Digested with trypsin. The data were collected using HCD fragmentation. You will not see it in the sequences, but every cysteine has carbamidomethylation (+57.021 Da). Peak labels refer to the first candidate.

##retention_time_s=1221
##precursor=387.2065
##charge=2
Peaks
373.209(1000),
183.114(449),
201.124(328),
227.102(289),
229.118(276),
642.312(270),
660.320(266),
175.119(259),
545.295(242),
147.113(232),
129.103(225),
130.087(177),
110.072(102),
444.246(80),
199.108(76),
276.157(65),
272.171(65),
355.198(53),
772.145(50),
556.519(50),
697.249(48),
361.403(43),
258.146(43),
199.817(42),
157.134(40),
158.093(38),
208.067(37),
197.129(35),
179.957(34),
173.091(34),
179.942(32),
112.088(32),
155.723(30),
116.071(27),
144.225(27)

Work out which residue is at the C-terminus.
K (lysine).

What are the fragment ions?
y1 +K = 147.11 | y2 +E = 276.16 | y3 +P = 373.21 | y4 +A = 444.25 | y5 +T = 545.30 | y6 +D = 660.32 | b2 +LD = 229.12 | y1-H2O = 129.10 | y1-NH3 = 130.09 | y2-H2O = 258.15 | y3-H2O = 355.20 | y6-H2O = 642.31 | a2 = 201.12 | int TA = 173.09 | int PE-CO = 199.11 | int PE = 227.10

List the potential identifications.
1. LDTAPEK	confident

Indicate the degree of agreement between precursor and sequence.
We calculate m/z 387.2056, so the error is +2.3 ppm.

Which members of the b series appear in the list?
b2.

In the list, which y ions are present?
y1, y2, y3, y4, y5 and y6.